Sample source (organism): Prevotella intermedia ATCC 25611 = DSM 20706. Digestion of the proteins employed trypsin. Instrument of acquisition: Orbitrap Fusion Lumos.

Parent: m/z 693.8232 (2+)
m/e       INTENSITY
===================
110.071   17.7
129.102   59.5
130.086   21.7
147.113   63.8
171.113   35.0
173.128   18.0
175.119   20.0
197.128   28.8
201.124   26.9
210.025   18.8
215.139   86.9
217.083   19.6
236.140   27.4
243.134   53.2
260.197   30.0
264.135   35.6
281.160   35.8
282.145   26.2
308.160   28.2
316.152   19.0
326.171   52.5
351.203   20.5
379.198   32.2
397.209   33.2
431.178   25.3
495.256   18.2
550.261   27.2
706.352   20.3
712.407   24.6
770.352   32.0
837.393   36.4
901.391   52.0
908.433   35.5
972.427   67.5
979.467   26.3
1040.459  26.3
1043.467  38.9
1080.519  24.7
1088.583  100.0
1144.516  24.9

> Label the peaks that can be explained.
y1+ +K = 147.11; y4+ +NYA = 495.26; y6+ +M[+15.9949]Q = 770.35; y7+ +M = 901.39; y8+ +A = 972.43; y9+ +A = 1043.47; y10+ +T = 1144.52; b2+ +EL = 243.13; y1-H2O+ = 129.10; y1-NH3+ = 130.09; y2-NH3+ = 201.12; y6-CH4SO+ = 706.35; y7-CH4SO+ = 837.39; y8-CH4SO+ = 908.43; y9-CH4SO+ = 979.47; y10-CH4SO+ = 1080.52; b3-H2O+ = 326.17; b4-H2O+ = 397.21; a2+ = 215.14

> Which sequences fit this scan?
ELTAAMM[+15.9949]QNYAK, probability 0.98

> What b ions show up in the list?
b2.

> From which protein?
Dipeptidyl-peptidase (CTM59_08010, A0A2M8TJI1), residues 444 to 455; it is shared, with other genes numbering 14.